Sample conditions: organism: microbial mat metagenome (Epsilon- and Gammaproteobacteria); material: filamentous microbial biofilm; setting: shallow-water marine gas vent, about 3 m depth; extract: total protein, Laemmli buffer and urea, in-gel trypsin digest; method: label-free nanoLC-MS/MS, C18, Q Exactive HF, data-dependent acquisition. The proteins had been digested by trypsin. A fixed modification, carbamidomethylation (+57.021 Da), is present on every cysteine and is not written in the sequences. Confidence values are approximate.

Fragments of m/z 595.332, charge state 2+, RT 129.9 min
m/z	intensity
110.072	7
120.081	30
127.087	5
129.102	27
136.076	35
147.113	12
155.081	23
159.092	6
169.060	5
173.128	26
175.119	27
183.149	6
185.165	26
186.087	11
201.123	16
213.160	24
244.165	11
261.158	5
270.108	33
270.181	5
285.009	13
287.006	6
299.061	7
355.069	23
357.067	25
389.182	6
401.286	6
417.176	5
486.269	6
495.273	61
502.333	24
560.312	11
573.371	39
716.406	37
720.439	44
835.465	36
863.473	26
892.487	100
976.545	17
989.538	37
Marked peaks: y1 +R (175.119); y3 +II (401.286); y4 +T (502.333); y5 +A (573.371); y6 +F (720.439); y7 +D (835.465); y8 +G (892.487); y9 +P (989.538); y9 2+ (495.273); b2 +LS (201.123); y9-H2O 2+ (486.269); a2 (173.128); a3 (270.181); int(PG-CO) (127.087); int(PG) (155.081); int(PGD) (270.108); int(PGDF) (417.176); F immonium (120.081)
Rank 1: LSPGDFATIIR
Conf.: confident
Modified residues: none | Elemental formula: C54H88N14O16 | Calculated mass: 1188.6503 Da | Share of listed intensity explained: 60% | Bond coverage: 8 of 10 | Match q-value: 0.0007